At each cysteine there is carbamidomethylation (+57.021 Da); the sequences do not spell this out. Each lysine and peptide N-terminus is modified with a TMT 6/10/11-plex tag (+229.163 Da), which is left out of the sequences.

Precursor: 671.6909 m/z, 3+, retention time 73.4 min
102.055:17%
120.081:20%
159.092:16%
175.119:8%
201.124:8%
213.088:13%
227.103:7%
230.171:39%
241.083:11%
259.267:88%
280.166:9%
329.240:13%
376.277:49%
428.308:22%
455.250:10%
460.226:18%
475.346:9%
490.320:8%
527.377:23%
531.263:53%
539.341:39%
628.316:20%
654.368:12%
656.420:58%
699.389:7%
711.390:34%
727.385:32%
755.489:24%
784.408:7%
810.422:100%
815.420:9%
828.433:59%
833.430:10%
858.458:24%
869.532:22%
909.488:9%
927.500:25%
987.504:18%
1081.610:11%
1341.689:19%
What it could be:
* DDAPVTVVEFGDYK 99%
Modified residues: only the fixed ones
Chemical formula: C86[13C]8H143N17[15N]2O29
Matched intensity: 61%
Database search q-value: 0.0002
Protein match: Disulfide bond formation protein D (bdbD, O32218)
Protein positions: 55-68
Species: Bacillus subtilis
Precursor neutral mass: 2012.051 Da
Peaks accounted for:
810.422: b6-H2O
828.433: b6
531.263: b3
376.277: y1
539.341: y2
230.171: whole tag
711.390: y4
727.385: b5
927.500: b7
858.458: y5
628.316: b4
120.081: imm F
1341.689: b11-H2O
987.504: y6
460.226: b2
102.055: imm E
654.368: y3
909.488: b7-H2O
201.124: int. VT
699.389: a5

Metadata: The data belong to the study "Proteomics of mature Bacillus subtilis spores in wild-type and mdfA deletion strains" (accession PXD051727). This sample is of Bacillus subtilis PY79 origin. Experimental condition: strain: PY79; material: mature spores; extract: high pH reversed-phase peptide fraction; fraction: 1. Digestion protease: trypsin. Spectra were acquired on Orbitrap Fusion.